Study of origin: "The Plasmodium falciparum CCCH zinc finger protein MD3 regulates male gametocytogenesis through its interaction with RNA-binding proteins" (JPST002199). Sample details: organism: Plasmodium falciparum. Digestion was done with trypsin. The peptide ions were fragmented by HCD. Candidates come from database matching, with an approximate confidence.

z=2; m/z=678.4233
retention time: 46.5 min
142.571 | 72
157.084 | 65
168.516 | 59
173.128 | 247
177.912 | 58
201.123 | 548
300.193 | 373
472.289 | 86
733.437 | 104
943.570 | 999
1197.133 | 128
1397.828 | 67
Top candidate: SLVIPIAVQFIR
Confidence: high, 90%
Other contenders: none in contention
Modified residues: none
Formula: C65H110N16O15
Explained intensity: 84%
Neutral mass: 1354.832 Da
Ion assignments: 173.128: a2 | 201.123: b2 | 300.193: b3 | 472.289: y8^2 | 733.437: y6 | 943.570: y8